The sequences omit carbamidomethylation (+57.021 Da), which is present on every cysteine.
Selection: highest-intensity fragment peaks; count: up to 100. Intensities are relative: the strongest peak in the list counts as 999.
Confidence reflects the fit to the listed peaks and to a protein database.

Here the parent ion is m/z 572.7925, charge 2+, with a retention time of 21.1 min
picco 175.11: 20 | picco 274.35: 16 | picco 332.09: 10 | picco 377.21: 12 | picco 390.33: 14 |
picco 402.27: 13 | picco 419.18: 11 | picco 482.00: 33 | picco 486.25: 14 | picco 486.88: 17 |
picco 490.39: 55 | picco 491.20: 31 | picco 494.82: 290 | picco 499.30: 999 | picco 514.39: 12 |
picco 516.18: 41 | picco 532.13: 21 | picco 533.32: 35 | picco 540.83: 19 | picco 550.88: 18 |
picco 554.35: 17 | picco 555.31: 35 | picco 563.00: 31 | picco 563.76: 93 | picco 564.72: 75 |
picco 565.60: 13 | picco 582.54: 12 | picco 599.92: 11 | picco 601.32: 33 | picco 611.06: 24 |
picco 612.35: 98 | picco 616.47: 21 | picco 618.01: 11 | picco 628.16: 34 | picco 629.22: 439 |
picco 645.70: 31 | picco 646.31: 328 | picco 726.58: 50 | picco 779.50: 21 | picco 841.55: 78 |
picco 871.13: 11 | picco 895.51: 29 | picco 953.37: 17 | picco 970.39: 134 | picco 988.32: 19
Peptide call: GVM[Oxidation]DNIPQVR, confident
Calculated monoisotopic mass: 1143.5706 Da | Explained intensity: 79% | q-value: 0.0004 | Measured neutral mass: 1143.570 Da | Order not fixed by the main ion series: G1-V2, P7-V9
Marked peaks: y1 (175.11), y8²⁺ (494.82), y4 (499.30), b5-NH3 (516.18), b5 (533.32), parent-H2O²⁺ (563.76), y5 (612.35), b6-H2O (628.16), b6-NH3 (629.22), b6 (646.31), y6 (726.58), y7 (841.55), b9 (970.39)

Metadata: Species in the dataset: Acetobacterium wieringae and Anaerotignum neopropionicum DSM 3847. Conditions of this sample: strain: Acetobacterium wieringae strain JM + Anaerotignum neopropionicum DSM 3847; material: cell pellet; treatment: carbon monoxide with 20 mM acetate; medium: basal medium with 1 mM formate, 0.1 g/L yeast extract, 20 mM acetate, CO/N2/CO2 (50:30:20) headspace; time: day 15; extract: SDS lysate, in-gel trypsin digest; fraction: gel slice 2. Cleavage enzyme: trypsin. Fragmentation was carried out by CID, with LTQ Orbitrap as the instrument. Fragment tolerance: 0.5 m/z.